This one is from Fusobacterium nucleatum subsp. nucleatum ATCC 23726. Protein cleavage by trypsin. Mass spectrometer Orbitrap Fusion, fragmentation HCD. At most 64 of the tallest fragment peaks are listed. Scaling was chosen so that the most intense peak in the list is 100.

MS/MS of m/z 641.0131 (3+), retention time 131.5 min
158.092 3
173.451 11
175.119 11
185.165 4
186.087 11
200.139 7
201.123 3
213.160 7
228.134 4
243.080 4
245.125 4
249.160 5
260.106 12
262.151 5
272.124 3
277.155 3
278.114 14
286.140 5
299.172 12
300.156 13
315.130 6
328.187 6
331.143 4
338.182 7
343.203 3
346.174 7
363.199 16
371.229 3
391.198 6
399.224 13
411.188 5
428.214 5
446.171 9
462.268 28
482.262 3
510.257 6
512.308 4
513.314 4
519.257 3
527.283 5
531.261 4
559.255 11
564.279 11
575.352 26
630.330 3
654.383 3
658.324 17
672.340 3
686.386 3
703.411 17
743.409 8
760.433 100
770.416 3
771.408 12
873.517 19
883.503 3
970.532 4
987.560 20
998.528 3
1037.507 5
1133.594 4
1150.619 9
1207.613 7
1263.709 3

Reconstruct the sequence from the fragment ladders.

With a charge of 3+, the precursor at m/z 641.0131 amounts to 1920.017 Da as a neutral molecule.

y series read C-terminus first; origin at water plus a proton (19.018):
y1 175.119: +156.101 = R
y2 262.151: +87.032 = S
y3 363.199: +101.048 = T
y4 462.268: +99.069 = V
y5 575.352: +113.084 = L/I
y6 703.411: +128.059 = Q
y7 760.433: +57.022 = G
y8 873.517: +113.084 = L/I
y9 987.560: +114.043 = N
y10 1150.619: +163.059 = Y
y11 1263.709: +113.090 = L/I
From the final y ion to the whole peptide (MH+): 657.32 = an unresolved gap

b series read N-terminus first; origin at a proton (1.007):
b2 260.106: +259.099 = a gap that may be C(+57.02) + V, or M + Q (this step gives no order)
b3 331.143: +71.037 = A
b4 446.171: +115.028 = D
b5 559.255: +113.084 = L/I
b6 658.324: +99.069 = V
b7 771.408: +113.084 = L/I

Combined: (259.099 Da)ADLVLYNLGQLVTSR. These steps give only the mass of each gap. L stands for leucine or isoleucine, which have the same mass.

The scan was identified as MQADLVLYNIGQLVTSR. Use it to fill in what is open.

259.099: MQ, 259.099 by calculation
Peptide mass: 1920.014 Da (calculated).

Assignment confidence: secure
Peak assignments:
* 158.092 = y1-NH3
* 175.119 = y1
* 185.165 = LV-CO internal
* 186.087 = GQ internal
* 200.139 = NI-CO internal
* 201.123 = VT internal
* 213.160 = LV internal
* 228.134 = NI internal
* 243.080 = b2-NH3
* 245.125 = y2-NH3
* 249.160 = LY-CO internal
* 260.106 = b2
* 262.151 = y2
* 277.155 = LY internal
* 278.114 = YN internal
* 299.172 = IGQ internal
* 300.156 = ADL internal
* 315.130 = QAD internal
* 328.187 = DLV internal
* 331.143 = b3
* 343.203 = y6-H2O²⁺
* 346.174 = y3-NH3
* 363.199 = y3
* 391.198 = LYN internal
* 399.224 = ADLV internal
* 428.214 = QADL internal
* 446.171 = b4
* 462.268 = y4
* 531.261 = a5
* 559.255 = b5
* 575.352 = y5
* 630.330 = a6
* 658.324 = b6
* 686.386 = y6-NH3
* 703.411 = y6
* 743.409 = y7-NH3
* 760.433 = y7
* 771.408 = b7
* 873.517 = y8
* 970.532 = y9-NH3
* 987.560 = y9
* 1133.594 = y10-NH3
* 1150.619 = y10
* 1263.709 = y11